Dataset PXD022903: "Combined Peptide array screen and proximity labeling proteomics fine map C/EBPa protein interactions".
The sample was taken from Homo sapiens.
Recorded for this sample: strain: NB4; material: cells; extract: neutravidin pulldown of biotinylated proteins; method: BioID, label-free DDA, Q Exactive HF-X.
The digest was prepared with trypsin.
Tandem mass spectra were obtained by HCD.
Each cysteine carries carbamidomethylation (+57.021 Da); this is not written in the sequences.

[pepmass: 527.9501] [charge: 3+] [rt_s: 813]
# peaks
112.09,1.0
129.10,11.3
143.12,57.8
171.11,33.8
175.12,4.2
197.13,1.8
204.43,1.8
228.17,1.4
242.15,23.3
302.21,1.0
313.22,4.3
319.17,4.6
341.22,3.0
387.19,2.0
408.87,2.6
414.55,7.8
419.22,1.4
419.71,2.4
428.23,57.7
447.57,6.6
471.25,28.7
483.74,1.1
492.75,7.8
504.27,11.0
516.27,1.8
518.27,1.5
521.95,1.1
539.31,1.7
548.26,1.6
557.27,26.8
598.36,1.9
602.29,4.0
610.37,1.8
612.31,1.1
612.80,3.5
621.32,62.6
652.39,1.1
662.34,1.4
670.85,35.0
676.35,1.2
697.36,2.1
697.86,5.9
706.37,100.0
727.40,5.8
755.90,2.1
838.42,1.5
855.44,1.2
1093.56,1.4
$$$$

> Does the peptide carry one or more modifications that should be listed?
No, none to report.

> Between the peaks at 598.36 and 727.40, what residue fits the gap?
Measured gap 129.04 versus residue mass 129.04: a match to glutamate (E).

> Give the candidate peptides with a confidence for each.
AVAVKEEPRGPEGSR, near certain

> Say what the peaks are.
112.09 is imm. R-NH3, 143.12 is a(2), 171.11 is b(2), 175.12 is y(1), 228.17 is internal VK, 242.15 is b(3), 313.22 is a(4), 319.17 is y(3), 341.22 is b(4), 387.19 is internal KEE, 419.22 is y(8)-H2O²⁺, 419.71 is y(8)-NH3²⁺, 428.23 is y(8)²⁺, 447.57 is y(12)³⁺, 471.25 is y(13)³⁺, 483.74 is y(9)-H2O²⁺, 492.75 is y(9)²⁺, 504.27 is y(14)³⁺, 521.95 is p-H2O³⁺, 548.26 is y(10)-H2O²⁺, 557.27 is y(10)²⁺, 598.36 is b(6), 602.29 is y(6), 612.31 is y(11)-H2O²⁺, 612.80 is y(11)-NH3²⁺, 621.32 is y(11)²⁺, 662.34 is y(12)-NH3²⁺, 670.85 is y(12)²⁺, 697.36 is y(13)-H2O²⁺, 697.86 is y(13)-NH3²⁺, 706.37 is y(13)²⁺, 727.40 is b(7), 755.90 is y(14)²⁺, 838.42 is y(8)-NH3, 855.44 is y(8)